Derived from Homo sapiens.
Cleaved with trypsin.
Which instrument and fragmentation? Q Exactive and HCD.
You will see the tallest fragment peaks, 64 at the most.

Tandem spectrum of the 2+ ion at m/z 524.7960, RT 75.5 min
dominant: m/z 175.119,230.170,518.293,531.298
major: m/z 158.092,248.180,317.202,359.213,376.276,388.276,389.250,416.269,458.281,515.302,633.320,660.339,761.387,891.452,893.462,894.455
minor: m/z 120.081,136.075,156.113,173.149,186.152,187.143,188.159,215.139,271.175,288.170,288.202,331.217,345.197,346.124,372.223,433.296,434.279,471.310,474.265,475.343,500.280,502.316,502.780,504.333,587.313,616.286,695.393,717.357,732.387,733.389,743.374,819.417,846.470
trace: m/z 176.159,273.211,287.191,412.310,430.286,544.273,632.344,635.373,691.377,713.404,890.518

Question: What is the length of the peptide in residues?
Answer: 7 residues in total.

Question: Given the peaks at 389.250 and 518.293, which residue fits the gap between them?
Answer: Difference 129.043, in line with glutamate (E) (residue mass 129.043).

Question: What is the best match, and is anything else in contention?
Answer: (+229.16)-SVDETLR (confidence 99%)

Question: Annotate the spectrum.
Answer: tag ion 230.170, y4 518.293, b3 531.298, y1 175.119, b4 660.339, b1 317.202, b2 416.269, y5 633.320, b5 761.387, y1-NH3 158.092, y3 389.250, a2 388.276, TL-CO internal 187.143, y2-NH3 271.175, y2 288.202, a5 733.389, b5-H2O 743.374, y4-H2O 500.280, TL internal 215.139, y6 732.387, y3-NH3 372.223, DET internal 346.124, a4 632.344

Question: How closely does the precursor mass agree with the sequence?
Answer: Referenced to the computed m/z of 524.7954, the error is +1.1 ppm.

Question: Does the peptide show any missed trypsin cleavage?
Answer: The peptide contains none.